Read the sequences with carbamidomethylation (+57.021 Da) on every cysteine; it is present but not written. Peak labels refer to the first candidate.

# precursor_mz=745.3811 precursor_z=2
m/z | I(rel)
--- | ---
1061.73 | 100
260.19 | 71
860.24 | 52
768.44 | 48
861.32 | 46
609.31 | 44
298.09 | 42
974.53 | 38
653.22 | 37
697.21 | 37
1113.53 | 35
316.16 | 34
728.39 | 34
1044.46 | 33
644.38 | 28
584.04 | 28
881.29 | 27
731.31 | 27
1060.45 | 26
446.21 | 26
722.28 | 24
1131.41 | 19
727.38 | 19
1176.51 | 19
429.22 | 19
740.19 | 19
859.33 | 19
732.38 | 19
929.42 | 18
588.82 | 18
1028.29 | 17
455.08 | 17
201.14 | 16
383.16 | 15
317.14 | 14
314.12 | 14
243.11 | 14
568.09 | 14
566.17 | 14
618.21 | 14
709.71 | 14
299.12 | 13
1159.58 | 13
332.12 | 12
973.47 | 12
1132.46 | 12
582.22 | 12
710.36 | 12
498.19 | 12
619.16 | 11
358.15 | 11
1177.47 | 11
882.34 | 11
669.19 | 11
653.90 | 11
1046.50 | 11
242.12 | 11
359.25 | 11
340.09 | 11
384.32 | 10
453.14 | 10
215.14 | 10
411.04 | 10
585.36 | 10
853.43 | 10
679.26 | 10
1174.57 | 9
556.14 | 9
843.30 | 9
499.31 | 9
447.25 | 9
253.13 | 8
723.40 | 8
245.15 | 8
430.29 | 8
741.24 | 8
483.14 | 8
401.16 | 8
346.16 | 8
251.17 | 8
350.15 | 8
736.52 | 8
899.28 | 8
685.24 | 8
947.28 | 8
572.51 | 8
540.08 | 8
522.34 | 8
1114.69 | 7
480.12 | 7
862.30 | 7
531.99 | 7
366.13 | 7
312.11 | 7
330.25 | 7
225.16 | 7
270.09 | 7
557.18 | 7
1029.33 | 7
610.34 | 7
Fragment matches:
1061.73 → y(9)
260.19 → y(2)
768.44 → b(7)
609.31 → y(5)
974.53 → y(8)
653.22 → y(11)²⁺
1113.53 → b(10)-H2O
1044.46 → b(9)
881.29 → b(8)
446.21 → y(4)
722.28 → y(6)
1131.41 → b(10)
1176.51 → y(10)
429.22 → b(4)
859.33 → y(7)
588.82 → y(10)²⁺
314.12 → b(3)
243.11 → y(2)-NH3
1159.58 → y(10)-NH3
1132.46 → b(10) M+1
498.19 → b(5)-H2O
1177.47 → y(10) M+1
882.34 → b(8) M+1
242.12 → y(2)-H2O
411.04 → b(4)-H2O
447.25 → y(4) M+1
723.40 → y(6) M+1
401.16 → a(4)
736.52 → parent-H2O²⁺
522.34 → y(9)-H2O²⁺
1114.69 → b(10)-H2O M+1
610.34 → y(5) M+1
Leading candidate: AIEDSDHIYSVIK (prob. 99%)
Modified residues: none
Calculated monoisotopic mass: 1488.7460 Da
Explained intensity: 43%
Backbone bonds with an ion: 10 of 12
Organism: Bacillus subtilis
Neutral mass: 1488.748 Da

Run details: The sample was taken from Bacillus subtilis subsp. subtilis NCIB 3610 = ATCC 6051 = DSM 10. The sample: strain: NCIB 3610; material: pellicle biofilm cells; time: 32 h. The proteins had been digested by trypsin. Method used for fragmentation: HCD. The fragment scans are low resolution (about ±0.5 m/z).